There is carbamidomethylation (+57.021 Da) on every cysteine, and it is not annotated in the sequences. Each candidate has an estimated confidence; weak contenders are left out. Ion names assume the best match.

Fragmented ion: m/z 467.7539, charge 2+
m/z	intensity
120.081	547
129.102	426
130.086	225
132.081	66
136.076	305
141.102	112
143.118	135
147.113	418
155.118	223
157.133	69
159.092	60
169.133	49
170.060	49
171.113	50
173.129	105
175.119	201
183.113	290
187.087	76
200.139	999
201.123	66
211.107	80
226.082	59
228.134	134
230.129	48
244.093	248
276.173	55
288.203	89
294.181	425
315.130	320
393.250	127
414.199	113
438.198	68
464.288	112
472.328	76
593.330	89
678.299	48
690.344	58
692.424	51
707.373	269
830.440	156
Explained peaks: 200.139 = a2, 120.081 = imm(F), 129.102 = y1-H2O, 294.181 = y2, 147.113 = y1, 315.130 = int. NEA, 707.373 = y6, 244.093 = int. NE, 130.086 = y1-NH3, 143.118 = int. AV-CO, 228.134 = b2, 393.250 = y3, 414.199 = int. NEAV, 464.288 = y4, 593.330 = y5, 211.107 = b2-NH3, 226.082 = int. NE-H2O, 690.344 = y6-NH3, 276.173 = y2-H2O, 171.113 = int. AV
Interpretation: NLNEAVFK - very strong
Modified residues: none
Monoisotopic mass: 933.4920 Da
Mass error: +1.4 ppm
Bonds covered: 6 of 7
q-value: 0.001
Measured neutral mass: 933.493 Da
Residues whose order the peaks leave open: N1-L2

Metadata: The peptides result from digestion with trypsin. The measurements used Q Exactive HF as the mass spectrometer and HCD for fragmentation.